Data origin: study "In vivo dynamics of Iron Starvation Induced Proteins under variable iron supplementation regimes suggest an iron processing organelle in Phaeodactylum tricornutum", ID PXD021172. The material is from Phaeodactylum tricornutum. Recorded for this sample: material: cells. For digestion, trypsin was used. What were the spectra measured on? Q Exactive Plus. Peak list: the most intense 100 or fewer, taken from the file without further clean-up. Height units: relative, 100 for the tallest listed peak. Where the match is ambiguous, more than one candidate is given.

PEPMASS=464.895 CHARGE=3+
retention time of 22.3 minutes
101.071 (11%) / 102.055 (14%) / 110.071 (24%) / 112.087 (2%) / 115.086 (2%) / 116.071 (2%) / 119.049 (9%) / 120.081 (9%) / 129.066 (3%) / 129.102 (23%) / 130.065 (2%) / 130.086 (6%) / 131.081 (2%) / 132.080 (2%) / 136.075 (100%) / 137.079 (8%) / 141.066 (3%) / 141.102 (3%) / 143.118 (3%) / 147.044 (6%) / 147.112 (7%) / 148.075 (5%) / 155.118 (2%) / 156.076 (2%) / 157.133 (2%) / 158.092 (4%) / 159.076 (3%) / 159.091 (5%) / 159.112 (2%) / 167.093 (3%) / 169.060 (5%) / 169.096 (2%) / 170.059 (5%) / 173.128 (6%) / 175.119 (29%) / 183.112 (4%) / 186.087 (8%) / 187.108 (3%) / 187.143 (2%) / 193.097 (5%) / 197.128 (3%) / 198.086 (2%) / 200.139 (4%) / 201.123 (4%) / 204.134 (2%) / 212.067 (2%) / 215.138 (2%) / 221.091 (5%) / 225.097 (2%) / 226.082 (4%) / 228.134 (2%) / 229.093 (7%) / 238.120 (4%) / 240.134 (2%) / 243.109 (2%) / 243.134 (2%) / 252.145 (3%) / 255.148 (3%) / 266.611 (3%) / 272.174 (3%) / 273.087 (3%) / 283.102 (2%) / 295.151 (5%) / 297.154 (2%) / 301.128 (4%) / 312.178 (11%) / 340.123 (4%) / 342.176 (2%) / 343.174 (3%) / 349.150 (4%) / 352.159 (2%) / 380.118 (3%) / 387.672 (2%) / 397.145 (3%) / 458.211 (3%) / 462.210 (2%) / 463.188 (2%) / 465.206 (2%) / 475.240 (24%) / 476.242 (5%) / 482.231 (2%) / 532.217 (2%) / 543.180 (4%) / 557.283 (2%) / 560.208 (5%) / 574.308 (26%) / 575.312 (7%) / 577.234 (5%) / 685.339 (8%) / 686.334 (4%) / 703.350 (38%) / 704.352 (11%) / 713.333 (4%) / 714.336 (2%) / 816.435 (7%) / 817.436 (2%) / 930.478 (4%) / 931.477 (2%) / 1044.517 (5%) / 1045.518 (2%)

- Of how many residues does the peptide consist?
  A total of 11 residues.

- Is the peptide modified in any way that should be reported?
  No modification to report.

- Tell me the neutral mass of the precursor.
  First m/z − 1.00728, then × 3: 1391.663 Da.

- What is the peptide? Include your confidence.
  YGQNNIEVYHR [0.99]

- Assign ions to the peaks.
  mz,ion
136.075,Imm-Y
703.350,y5+
175.119,y1+
574.308,y4+
110.071,Imm-H
475.240,y3+
102.055,Imm-E
312.178,y2+
704.352,y5+ isotope
101.071,Imm-Q
186.087,GQ internal
685.339,y5-H2O+
137.079,Imm-Y isotope
575.312,y4+ isotope
816.435,y6+
229.093,NN internal
193.097,a2+
560.208,b5-NH3+
295.151,y2-NH3+
476.242,y3+ isotope
577.234,b5+
221.091,b2+
1044.517,y8+
158.092,y1-NH3+
200.139,NI-CO internal
349.150,b3+
238.120,y3++
930.478,y7+
301.128,YH internal
343.174,y5-H2O++
458.211,y3-NH3+
215.138,IE-CO internal
243.134,IE internal
817.436,y6+ isotope
228.134,NI internal
463.188,b4+
112.087,Imm-R-NH3
243.109,QN internal
931.477,y7+ isotope
1045.518,y8+ isotope
557.283,y4-NH3+
342.176,NNI internal

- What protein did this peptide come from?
  Pyridine nucleotide-disulphide oxidoreductase dimerisation domain-containing protein (PTTT1_LOCUS41111, A0A8J9X5I4), residues 57 to 67.

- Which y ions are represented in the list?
  y1, y2, y3, y4, y5, y6, y7 and y8.